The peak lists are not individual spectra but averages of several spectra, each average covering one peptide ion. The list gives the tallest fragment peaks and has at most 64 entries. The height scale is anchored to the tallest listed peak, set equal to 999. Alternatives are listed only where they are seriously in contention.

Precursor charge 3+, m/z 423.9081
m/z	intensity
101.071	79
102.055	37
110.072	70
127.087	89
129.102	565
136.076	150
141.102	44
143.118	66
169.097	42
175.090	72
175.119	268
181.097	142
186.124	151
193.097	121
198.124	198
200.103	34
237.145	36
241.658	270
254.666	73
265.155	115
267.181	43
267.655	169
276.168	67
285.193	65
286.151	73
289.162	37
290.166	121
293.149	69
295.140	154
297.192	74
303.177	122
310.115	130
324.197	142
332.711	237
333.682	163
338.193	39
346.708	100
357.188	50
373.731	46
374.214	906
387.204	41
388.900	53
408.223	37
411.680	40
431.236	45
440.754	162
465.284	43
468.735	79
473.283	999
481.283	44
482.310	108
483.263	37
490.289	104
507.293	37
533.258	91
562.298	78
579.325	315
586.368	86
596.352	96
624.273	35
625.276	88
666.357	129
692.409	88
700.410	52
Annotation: 175.119 y1 +R, 303.177 y2 +Q, 374.214 y3 +A, 473.283 y4 +V, 237.145 y4++, 586.368 y5 +I, 700.410 y6 +N, 186.124 b2 +GK, 285.193 b3 +V, 286.151 y2-NH3, 357.188 y3-NH3, 169.097 b2-NH3, 267.181 b3-H2O, 101.071 Q immonium
Call: GKVPM(cam)NIVAQR 99%
PTMs: carbamidomethylation on M5
Molecular formula: C54H96N18O15S
Matched intensity: 36%

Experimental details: The sample under study is from Escherichia coli. Ions fragmented via HCD.